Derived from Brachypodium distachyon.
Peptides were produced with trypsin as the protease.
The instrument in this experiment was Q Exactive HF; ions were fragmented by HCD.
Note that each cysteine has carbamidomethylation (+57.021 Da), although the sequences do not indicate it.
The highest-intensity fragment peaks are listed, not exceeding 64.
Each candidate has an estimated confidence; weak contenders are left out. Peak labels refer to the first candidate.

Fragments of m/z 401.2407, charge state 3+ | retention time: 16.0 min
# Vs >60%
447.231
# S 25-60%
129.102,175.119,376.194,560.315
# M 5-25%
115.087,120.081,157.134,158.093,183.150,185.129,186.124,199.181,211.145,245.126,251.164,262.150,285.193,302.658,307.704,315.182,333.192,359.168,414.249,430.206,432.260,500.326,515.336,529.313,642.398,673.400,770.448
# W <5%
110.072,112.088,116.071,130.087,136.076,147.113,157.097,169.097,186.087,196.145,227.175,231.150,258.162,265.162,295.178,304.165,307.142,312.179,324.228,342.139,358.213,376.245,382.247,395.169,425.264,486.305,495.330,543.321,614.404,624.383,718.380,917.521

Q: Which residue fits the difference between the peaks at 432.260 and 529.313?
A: Between the peaks lies a gap of 97.053, matching proline (P), for which the residue mass is 97.053.

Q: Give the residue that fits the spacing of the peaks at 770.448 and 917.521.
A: The spacing of 147.073 matches phenylalanine (F), whose residue mass is 147.068.

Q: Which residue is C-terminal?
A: Residue: arginine (R).

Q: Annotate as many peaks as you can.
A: [(112.088, "imm(R-NH3)"), (120.081, "imm(F)"), (129.102, "a_2"), (157.097, "b_2"), (157.134, "int LA-CO"), (158.093, "y_1-NH3"), (175.119, "y_1"), (183.150, "int PL-CO"), (185.129, "int LA"), (186.087, "int AN"), (186.124, "int GK"), (199.181, "int LL-CO"), (211.145, "int PL"), (227.175, "int LL"), (245.126, "y_2-NH3"), (262.150, "y_2"), (265.162, "b_5^2+"), (285.193, "b_3"), (324.228, "int PLL"), (333.192, "int GKF"), (358.213, "int FPL"), (359.168, "y_3-NH3"), (376.194, "y_3"), (414.249, "b_4-H2O"), (430.206, "y_4-NH3"), (432.260, "b_4"), (447.231, "y_4"), (486.305, "int KFPL"), (529.313, "b_5"), (560.315, "y_5"), (614.404, "a_6"), (624.383, "b_6-H2O"), (642.398, "b_6"), (673.400, "y_6"), (770.448, "y_7"), (917.521, "y_8")]

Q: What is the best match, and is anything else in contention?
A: VGKFPLLANSR - 99%